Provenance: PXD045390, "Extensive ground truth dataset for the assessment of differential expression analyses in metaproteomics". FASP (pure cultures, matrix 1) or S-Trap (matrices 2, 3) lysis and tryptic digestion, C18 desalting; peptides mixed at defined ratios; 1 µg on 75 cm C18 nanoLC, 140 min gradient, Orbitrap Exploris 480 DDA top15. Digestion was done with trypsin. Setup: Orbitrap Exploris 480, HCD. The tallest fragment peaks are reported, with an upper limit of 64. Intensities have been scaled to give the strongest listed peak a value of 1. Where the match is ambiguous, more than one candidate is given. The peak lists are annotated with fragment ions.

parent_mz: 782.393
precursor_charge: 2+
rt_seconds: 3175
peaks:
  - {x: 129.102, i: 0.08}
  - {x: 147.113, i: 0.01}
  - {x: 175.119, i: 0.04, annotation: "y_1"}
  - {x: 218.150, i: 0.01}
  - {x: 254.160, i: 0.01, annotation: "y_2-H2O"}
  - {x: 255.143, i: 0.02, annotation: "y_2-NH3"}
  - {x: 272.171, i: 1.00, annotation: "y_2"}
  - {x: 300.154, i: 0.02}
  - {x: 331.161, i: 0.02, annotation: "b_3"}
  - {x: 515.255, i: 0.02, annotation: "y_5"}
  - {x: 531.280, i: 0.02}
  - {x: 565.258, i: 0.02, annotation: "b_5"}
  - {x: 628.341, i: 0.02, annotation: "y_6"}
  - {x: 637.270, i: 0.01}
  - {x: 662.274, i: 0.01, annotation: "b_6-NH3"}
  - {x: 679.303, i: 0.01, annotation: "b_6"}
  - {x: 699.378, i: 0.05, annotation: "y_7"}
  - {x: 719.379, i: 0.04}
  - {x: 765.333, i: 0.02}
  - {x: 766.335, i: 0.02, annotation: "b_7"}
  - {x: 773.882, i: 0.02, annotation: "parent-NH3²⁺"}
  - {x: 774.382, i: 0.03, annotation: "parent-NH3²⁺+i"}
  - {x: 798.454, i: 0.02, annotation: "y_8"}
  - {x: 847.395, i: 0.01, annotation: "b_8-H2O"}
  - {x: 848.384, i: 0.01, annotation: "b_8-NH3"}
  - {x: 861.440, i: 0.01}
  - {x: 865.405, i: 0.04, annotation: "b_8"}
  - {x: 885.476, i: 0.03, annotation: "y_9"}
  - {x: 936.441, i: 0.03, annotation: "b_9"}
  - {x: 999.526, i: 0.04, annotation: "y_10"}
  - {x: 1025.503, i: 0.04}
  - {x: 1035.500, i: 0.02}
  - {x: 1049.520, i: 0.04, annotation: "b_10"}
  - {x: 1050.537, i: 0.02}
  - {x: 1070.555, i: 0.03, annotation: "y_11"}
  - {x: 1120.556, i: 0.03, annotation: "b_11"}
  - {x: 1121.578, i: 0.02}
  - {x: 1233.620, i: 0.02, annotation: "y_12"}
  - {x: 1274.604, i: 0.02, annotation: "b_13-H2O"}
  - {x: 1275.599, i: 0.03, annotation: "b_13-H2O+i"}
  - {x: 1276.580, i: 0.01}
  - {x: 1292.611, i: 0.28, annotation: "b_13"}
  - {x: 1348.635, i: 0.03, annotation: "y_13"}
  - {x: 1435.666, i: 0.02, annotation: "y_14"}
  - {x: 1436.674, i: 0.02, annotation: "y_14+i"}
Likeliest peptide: KSDYANSVALAGDPR (0.99)
Modified residues: none | Elemental formula: C66H106N20O24 | Calculated mass: 1562.7689 Da | Intensity explained: 86% | Cleavages seen: 13 of 14 | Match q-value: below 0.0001 | Residues whose order the peaks leave open: G12-D13